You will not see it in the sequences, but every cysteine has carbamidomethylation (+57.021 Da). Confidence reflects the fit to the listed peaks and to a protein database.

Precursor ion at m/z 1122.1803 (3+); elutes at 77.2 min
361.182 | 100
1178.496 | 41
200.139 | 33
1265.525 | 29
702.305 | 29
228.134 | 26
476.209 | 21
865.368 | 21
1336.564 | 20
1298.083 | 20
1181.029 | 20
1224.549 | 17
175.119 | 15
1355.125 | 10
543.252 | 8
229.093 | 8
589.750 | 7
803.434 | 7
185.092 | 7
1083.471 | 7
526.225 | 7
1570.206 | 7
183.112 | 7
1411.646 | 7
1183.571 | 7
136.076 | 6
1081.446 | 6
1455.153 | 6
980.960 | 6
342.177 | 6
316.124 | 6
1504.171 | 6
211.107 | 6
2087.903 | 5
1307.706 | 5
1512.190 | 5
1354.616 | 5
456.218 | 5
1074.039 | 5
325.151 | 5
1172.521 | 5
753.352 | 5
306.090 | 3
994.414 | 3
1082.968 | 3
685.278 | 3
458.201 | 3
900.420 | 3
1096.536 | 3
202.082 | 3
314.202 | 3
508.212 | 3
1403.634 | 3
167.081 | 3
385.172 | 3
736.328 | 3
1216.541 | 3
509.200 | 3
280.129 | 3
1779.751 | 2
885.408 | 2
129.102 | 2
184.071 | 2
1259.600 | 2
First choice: NLNNSNLFSPVNRDSENLASPSEYPEN(deam)GER (confidence 99%)
Theoretical neutral mass: 3363.5240 Da
Precursor error: -1.5 ppm
Share of listed intensity explained: 87%
Cleavages seen: 20 of 29
Observed mass: 3363.519 Da
What each peak is: [(136.076, "Y immonium"), (167.081, "internal-SP-H2O"), (175.119, "y1"), (184.071, "internal-NS-H2O"), (185.092, "internal-SP"), (200.139, "a2"), (202.082, "internal-NS"), (211.107, "b2-NH3"), (228.134, "b2"), (229.093, "internal-NN"), (316.124, "internal-NNS"), (325.151, "b3-NH3"), (342.177, "b3"), (361.182, "y3"), (456.218, "b4"), (458.201, "y4-H2O"), (476.209, "y4"), (526.225, "b5-NH3"), (543.252, "b5"), (589.750, "y10^2"), (685.278, "y6-NH3"), (702.305, "y6"), (753.352, "b7-NH3"), (865.368, "y7"), (900.420, "b8-NH3"), (994.414, "y8"), (1081.446, "y9"), (1082.968, "y19^2"), (1083.471, "y19^2+i"), (1172.521, "y21-NH3^2"), (1178.496, "y10"), (1181.029, "y21^2"), (1183.571, "b11-NH3"), (1224.549, "y22^2"), (1265.525, "y11"), (1298.083, "y23^2"), (1336.564, "y12"), (1354.616, "y24^2"), (1355.125, "y24^2+i"), (1411.646, "y25^2"), (1455.153, "y26^2"), (1512.190, "y27^2"), (1779.751, "y16")]

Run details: Derived from Homo sapiens. Conditions of this sample: material: T lymphocyte nuclei; extract: TiO2 phosphopeptide enrichment; silac mix: resting vs IL-2 stimulated 5 min. Digestion: trypsin. Peptides were fragmented with HCD.